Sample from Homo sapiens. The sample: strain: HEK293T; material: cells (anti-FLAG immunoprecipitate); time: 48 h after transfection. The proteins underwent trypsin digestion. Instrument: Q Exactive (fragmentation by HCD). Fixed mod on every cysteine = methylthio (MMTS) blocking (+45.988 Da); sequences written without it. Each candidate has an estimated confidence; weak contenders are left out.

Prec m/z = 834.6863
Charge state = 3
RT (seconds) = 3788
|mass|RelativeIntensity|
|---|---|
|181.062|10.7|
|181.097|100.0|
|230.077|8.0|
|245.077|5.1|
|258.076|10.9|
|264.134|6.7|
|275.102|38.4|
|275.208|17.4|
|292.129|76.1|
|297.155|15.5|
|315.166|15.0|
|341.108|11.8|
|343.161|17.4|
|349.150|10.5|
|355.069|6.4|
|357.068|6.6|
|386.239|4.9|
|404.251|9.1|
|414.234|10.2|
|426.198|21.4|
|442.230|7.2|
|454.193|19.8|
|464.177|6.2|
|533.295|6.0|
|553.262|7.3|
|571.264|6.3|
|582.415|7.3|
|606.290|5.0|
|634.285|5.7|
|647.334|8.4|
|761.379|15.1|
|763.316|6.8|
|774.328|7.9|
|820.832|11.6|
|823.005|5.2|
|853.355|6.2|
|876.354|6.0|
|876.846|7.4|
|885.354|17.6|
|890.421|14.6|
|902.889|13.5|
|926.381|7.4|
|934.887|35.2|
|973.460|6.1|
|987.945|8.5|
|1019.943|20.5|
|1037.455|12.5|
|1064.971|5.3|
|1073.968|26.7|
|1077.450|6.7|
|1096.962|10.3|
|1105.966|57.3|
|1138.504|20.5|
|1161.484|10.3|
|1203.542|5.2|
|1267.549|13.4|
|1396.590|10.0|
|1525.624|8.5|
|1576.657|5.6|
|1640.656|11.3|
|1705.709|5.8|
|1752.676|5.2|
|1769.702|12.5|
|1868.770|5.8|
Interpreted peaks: 275.208: y2, 404.251: y3, 533.295: y4, 647.334: y5, 761.379: y6, 890.421: y7, 1037.455: y8, 1138.504: y9, 1267.549: y10, 1396.590: y11, 1525.624: y12, 763.316: y12^2, 1640.656: y13, 820.832: y13^2, 1769.702: y14, 885.354: y14^2, 1868.770: y15, 934.887: y15^2, 1019.943: y17^2, 1077.450: y18^2, 1105.966: y19^2, 292.129: b2, 349.150: b3, 464.177: b4, 634.285: b6, 386.239: y3-H2O, 315.166: y5-H2O^2, 973.460: y8-CH4SO, 1203.542: y10-CH4SO, 1576.657: y13-CH4SO, 1705.709: y14-CH4SO, 1752.676: y14-NH3, 853.355: y14-CH4SO^2, 876.354: y14-H2O^2, 876.846: y14-NH3^2, 902.889: y15-CH4SO^2, 926.381: y15-NH3^2, 987.945: y17-CH4SO^2, 1073.968: y19-CH4SO^2, 1096.962: y19-H2O^2, 1161.484: y20-NH3^2, 275.102: b2-NH3, 264.134: a2, 606.290: a6, 230.077: GDG internal, 245.077: ED internal, 343.161: GDGI internal
Assignment: YQGDGIVEDEEETM[+15.9949]ENNEEKK
Estimated probability: 99%
Calculated monoisotopic mass: 2501.0388 Da | Mass error: -0.7 ppm | Backbone bonds with an ion: 17 of 20 | Organism: Homo sapiens | Observed mass: 2501.037 Da | Order not fixed by the main ion series: Y1-Q2, G5-I6